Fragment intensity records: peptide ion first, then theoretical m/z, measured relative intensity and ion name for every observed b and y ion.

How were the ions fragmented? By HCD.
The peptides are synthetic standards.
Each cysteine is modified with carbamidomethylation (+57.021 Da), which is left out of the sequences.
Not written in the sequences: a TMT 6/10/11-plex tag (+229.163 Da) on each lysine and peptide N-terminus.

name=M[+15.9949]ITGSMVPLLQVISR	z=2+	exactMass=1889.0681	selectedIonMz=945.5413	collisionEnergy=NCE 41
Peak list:
m/z:175.119; h:722; label:y1
m/z:262.151; h:208; label:y2
m/z:375.235; h:153; label:y3
m/z:377.206; h:500; label:b1
m/z:463.295; h:56; label:y8^2
m/z:474.303; h:181; label:y4
m/z:490.290; h:69; label:b2
m/z:591.337; h:56; label:b3
m/z:602.362; h:194; label:y5
m/z:648.359; h:28; label:b4
m/z:715.446; h:153; label:y6
m/z:735.391; h:139; label:b5
m/z:757.442; h:28; label:y14^2
m/z:828.530; h:56; label:y7
m/z:866.431; h:292; label:b6
m/z:925.583; h:1000; label:y8
m/z:965.500; h:292; label:b7
m/z:1024.651; h:278; label:y9
m/z:1062.552; h:69; label:b8
m/z:1155.692; h:236; label:y10
m/z:1175.637; h:56; label:b9
m/z:1242.724; h:167; label:y11
m/z:1288.721; h:28; label:b10
m/z:1299.745; h:889; label:y12
m/z:1400.793; h:681; label:y13
m/z:1513.877; h:347; label:y14

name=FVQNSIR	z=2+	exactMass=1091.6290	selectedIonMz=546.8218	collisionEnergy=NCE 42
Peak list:
m/z:175.119; h:1000; label:y1
m/z:288.203; h:160; label:y2
m/z:375.235; h:70; label:y3
m/z:377.239; h:430; label:b1
m/z:476.307; h:490; label:b2
m/z:489.278; h:40; label:y4
m/z:604.366; h:430; label:b3
m/z:617.337; h:130; label:y5
m/z:716.405; h:210; label:y6
m/z:718.409; h:270; label:b4
m/z:805.441; h:250; label:b5

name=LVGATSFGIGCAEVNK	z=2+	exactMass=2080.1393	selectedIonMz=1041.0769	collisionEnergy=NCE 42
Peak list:
m/z:343.254; h:1000; label:b1
m/z:376.276; h:360; label:y1
m/z:442.323; h:420; label:b2
m/z:490.319; h:340; label:y2
m/z:499.344; h:420; label:b3
m/z:570.381; h:270; label:b4
m/z:589.387; h:190; label:y3
m/z:671.429; h:170; label:b5
m/z:718.430; h:70; label:y4
m/z:758.461; h:130; label:b6
m/z:789.467; h:60; label:y5
m/z:905.529; h:50; label:b7
m/z:949.497; h:30; label:y6
m/z:962.551; h:160; label:b8
m/z:1006.519; h:90; label:y7
m/z:1075.635; h:40; label:b9
m/z:1119.603; h:10; label:y8
m/z:1132.656; h:20; label:b10
m/z:1176.624; h:30; label:y9
m/z:1292.687; h:20; label:b11
m/z:1410.725; h:20; label:y11

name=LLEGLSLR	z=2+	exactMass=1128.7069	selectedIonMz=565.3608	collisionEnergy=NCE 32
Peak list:
m/z:175.119; h:1000; label:y1
m/z:288.203; h:80; label:y2
m/z:343.254; h:570; label:b1
m/z:375.235; h:50; label:y3
m/z:456.338; h:220; label:b2
m/z:545.341; h:730; label:y5
m/z:585.381; h:570; label:b3
m/z:642.402; h:270; label:b4
m/z:674.383; h:270; label:y6
m/z:755.486; h:490; label:b5
m/z:787.467; h:710; label:y7
m/z:842.518; h:850; label:b6
m/z:955.603; h:320; label:b7

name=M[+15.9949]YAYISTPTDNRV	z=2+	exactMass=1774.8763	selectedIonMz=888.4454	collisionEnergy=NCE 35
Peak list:
m/z:274.187; h:30; label:y2
m/z:377.206; h:120; label:b1
m/z:388.230; h:1000; label:y3
m/z:503.257; h:30; label:y4
m/z:540.269; h:50; label:b2
m/z:611.306; h:80; label:b3
m/z:701.358; h:160; label:y6
m/z:774.369; h:80; label:b4
m/z:802.405; h:60; label:y7
m/z:887.453; h:50; label:b5
m/z:889.437; h:140; label:y8
m/z:974.485; h:30; label:b6
m/z:1002.521; h:80; label:y9
m/z:1075.533; h:10; label:b7
m/z:1165.585; h:80; label:y10
m/z:1236.622; h:70; label:y11
m/z:1388.661; h:10; label:b10
m/z:1399.685; h:80; label:y12

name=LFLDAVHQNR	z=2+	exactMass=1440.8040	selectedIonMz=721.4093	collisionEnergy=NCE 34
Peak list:
m/z:175.119; h:320; label:y1
m/z:289.162; h:60; label:y2
m/z:343.254; h:570; label:b1
m/z:417.220; h:70; label:y3
m/z:490.323; h:290; label:b2
m/z:513.303; h:90; label:b7^2
m/z:550.286; h:20; label:y9^2
m/z:554.279; h:170; label:y4
m/z:577.332; h:150; label:b8^2
m/z:603.407; h:130; label:b3
m/z:634.353; h:110; label:b9^2
m/z:653.348; h:80; label:y5
m/z:718.434; h:840; label:b4
m/z:724.385; h:1000; label:y6
m/z:789.471; h:230; label:b5
m/z:839.412; h:220; label:y7
m/z:888.539; h:360; label:b6
m/z:952.496; h:210; label:y8
m/z:1025.598; h:110; label:b7
m/z:1099.564; h:490; label:y9
m/z:1267.700; h:130; label:b9

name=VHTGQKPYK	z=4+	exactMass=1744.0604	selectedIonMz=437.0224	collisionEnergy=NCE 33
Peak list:
m/z:233.652; h:340; label:b2^2
m/z:284.176; h:150; label:b3^2
m/z:312.687; h:130; label:b4^2
m/z:318.700; h:420; label:y3^2
m/z:329.239; h:360; label:b1
m/z:370.566; h:550; label:b6^3
m/z:376.276; h:800; label:y1
m/z:376.716; h:300; label:b5^2
m/z:466.298; h:450; label:b2
m/z:497.328; h:450; label:y4^2
m/z:539.339; h:340; label:y2
m/z:555.345; h:290; label:b6^2
m/z:561.358; h:180; label:y5^2
m/z:589.869; h:510; label:y6^2
m/z:624.367; h:110; label:b4
m/z:636.392; h:1000; label:y3
m/z:640.392; h:220; label:y7^2

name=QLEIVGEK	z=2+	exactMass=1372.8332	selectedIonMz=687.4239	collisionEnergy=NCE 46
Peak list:
m/z:358.229; h:1000; label:b1
m/z:376.276; h:290; label:y1
m/z:471.313; h:380; label:b2
m/z:505.318; h:80; label:y2
m/z:562.340; h:290; label:y3
m/z:600.355; h:890; label:b3
m/z:661.408; h:150; label:y4
m/z:713.440; h:170; label:b4
m/z:774.492; h:50; label:y5
m/z:812.508; h:40; label:b5
m/z:869.529; h:20; label:b6
m/z:903.535; h:20; label:y6
m/z:1016.619; h:20; label:y7

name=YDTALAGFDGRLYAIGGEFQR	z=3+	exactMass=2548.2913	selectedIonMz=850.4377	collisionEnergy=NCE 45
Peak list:
m/z:175.119; h:990; label:y1
m/z:303.178; h:120; label:y2
m/z:393.234; h:230; label:b1
m/z:450.246; h:350; label:y3
m/z:508.260; h:870; label:b2
m/z:609.308; h:540; label:b3
m/z:636.310; h:170; label:y5
m/z:680.345; h:1000; label:b4
m/z:683.865; h:310; label:y12^2
m/z:693.331; h:380; label:y6
m/z:698.857; h:100; label:b11^2
m/z:793.429; h:510; label:b5
m/z:806.416; h:270; label:y7
m/z:836.930; h:60; label:b13^2
m/z:843.423; h:30; label:y15^2
m/z:864.466; h:310; label:b6
m/z:872.449; h:70; label:b14^2
m/z:877.453; h:330; label:y8
m/z:921.488; h:280; label:b7
m/z:1021.526; h:40; label:y19^2
m/z:1040.516; h:400; label:y9
m/z:1050.534; h:60; label:b18^2
m/z:1068.556; h:70; label:b8
m/z:1153.600; h:250; label:y10
m/z:1183.583; h:110; label:b9

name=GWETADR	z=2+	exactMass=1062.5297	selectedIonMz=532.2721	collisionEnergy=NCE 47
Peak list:
m/z:175.119; h:1000; label:y1
m/z:287.192; h:260; label:b1
m/z:290.146; h:60; label:y2
m/z:361.183; h:50; label:y3
m/z:462.231; h:170; label:y4
m/z:473.271; h:210; label:b2
m/z:591.273; h:30; label:y5
m/z:602.314; h:320; label:b3
m/z:703.361; h:110; label:b4
m/z:774.398; h:20; label:b5
m/z:777.353; h:20; label:y6

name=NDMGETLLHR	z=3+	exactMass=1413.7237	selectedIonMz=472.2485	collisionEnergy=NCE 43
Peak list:
m/z:156.593; h:40; label:y2^2
m/z:175.119; h:380; label:y1
m/z:213.135; h:10; label:y3^2
m/z:312.178; h:210; label:y2
m/z:344.213; h:170; label:b1
m/z:425.262; h:330; label:y3
m/z:459.240; h:1000; label:b2
m/z:538.346; h:150; label:y4
m/z:590.281; h:190; label:b3
m/z:639.394; h:120; label:y5
m/z:647.302; h:260; label:b4
m/z:768.436; h:10; label:y6
m/z:776.345; h:140; label:b5
m/z:825.458; h:50; label:y7
m/z:877.392; h:40; label:b6

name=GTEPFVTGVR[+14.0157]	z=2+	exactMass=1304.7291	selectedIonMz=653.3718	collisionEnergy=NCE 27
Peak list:
m/z:189.135; h:1000; label:y1
m/z:287.192; h:140; label:b1
m/z:345.224; h:70; label:y3
m/z:388.239; h:180; label:b2
m/z:446.272; h:80; label:y4
m/z:517.282; h:1000; label:b3
m/z:545.341; h:70; label:y5
m/z:614.335; h:40; label:b4
m/z:761.403; h:180; label:b5
m/z:789.462; h:800; label:y7
m/z:860.472; h:230; label:b6
m/z:918.504; h:90; label:y8
m/z:961.519; h:100; label:b7
m/z:1018.541; h:200; label:b8
m/z:1019.552; h:160; label:y9
m/z:1117.609; h:430; label:b9